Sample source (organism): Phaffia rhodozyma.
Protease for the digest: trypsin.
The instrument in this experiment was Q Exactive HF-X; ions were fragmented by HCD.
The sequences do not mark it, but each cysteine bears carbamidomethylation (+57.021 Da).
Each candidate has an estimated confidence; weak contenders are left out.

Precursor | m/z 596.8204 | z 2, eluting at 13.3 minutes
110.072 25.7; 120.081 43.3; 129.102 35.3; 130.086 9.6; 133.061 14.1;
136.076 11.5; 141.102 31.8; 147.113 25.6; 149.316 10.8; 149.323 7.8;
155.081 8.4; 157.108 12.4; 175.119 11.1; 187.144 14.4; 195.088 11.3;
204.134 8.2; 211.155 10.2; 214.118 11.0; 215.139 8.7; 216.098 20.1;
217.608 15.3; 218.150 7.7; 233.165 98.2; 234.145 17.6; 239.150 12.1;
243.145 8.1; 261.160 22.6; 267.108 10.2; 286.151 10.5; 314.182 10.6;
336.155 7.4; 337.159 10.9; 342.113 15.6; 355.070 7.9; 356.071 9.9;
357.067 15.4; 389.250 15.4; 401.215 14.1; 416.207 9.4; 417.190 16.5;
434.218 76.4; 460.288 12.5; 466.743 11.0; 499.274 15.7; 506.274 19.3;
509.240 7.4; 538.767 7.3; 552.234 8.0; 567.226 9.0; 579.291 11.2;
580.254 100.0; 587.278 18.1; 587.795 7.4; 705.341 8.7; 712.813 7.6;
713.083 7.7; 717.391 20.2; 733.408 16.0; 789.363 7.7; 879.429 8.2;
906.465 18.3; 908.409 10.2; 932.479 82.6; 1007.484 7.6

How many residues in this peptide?
Peptide length = 9 residues.

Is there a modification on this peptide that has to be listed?
Yes, list a diglycine remnant of ubiquitin on K8.

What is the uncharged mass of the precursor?
(m/z − 1.00728) × 2 = 1191.626 Da.

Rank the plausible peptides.
#1 FISQEQAK(gg)K (confident)

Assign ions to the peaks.
imm. F 120.08
y(1)-H2O 129.10
y(1)-NH3 130.09
y(1) 147.11
a(2) 233.17
b(2) 261.16
y(2) 389.25
y(3) 460.29
y(7)++ 466.74
b(5)-H2O 587.28
y(5) 717.39
y(7) 932.48

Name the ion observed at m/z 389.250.
Assignment for m/z 389.250: y(2), i.e. the last 2 residues (KK), charge 1+.

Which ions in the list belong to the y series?
y1, y2, y3, y5 and y7.